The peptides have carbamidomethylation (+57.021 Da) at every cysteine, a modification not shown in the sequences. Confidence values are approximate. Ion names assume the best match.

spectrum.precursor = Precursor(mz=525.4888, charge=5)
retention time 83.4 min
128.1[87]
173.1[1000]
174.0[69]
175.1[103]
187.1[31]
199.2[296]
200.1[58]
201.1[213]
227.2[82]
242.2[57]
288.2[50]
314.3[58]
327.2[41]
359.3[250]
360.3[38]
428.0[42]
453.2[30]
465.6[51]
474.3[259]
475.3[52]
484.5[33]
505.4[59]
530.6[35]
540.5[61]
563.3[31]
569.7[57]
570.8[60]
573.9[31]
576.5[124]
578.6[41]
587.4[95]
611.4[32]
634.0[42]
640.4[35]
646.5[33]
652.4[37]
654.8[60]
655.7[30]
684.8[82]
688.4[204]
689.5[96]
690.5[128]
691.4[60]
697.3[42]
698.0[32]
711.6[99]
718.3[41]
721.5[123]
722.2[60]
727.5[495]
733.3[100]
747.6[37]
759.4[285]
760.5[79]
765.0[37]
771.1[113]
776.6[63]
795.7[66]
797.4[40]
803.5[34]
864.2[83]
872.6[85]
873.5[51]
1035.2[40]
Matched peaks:
y1 +R 175.1
y2 +L 288.2
y3 +A 359.3
y4 +D 474.3
y5 +L 587.4
y6 +T 688.4
y7 +A 759.4
y8 +L 872.6
y11^2 +KEH 634.0
y13^2 +HW 795.7
y14^2 +H 864.2
y14^3 576.5
y17^2 +NLD 1035.2
y17^3 690.5
y18^3 +Q 733.3
y19^3 +L 771.1
b2 +SI 201.1
b3 +L 314.3
a2 173.1
y3 iso1 360.3
y4 iso1 475.3
y6 iso1 689.5
y7 iso1 760.5
y8 iso1 873.5
Likeliest peptide: SILLQNLDHHWKEHLATLDALR
Estimated confidence: 99%
Mods: none | Molecular formula: C118H187N35O33 | Calculated mass: 2622.4031 Da | Precursor mass error: +1.7 ppm | Share of listed intensity explained: 57% | Bonds covered: 15 of 21 | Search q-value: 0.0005 | Protein: Protein translocase subunit SecA (secA, A0ABU5LNX1) | Neutral mass: 2622.408 Da

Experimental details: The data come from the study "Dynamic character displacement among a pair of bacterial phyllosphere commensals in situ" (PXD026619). Species listed for the study: Rhizobium sp. Leaf68 and Sphingomonas sp. Leaf257. Two leaf commensal bacteria, Sphingomonas Leaf257 and Rhizobium Leaf68, were recovered from Arabidopsis phyllosphere after mono- or co-colonization and their proteomes compared. Growth on agar served as a reference to in planta conditions. The aim was to test whether co-occurrence shifts proteome allocation. The proteins were cleaved with trypsin. Instrument: Orbitrap Fusion; fragmentation: HCD. Fragment m/z values are accurate only to about 0.5.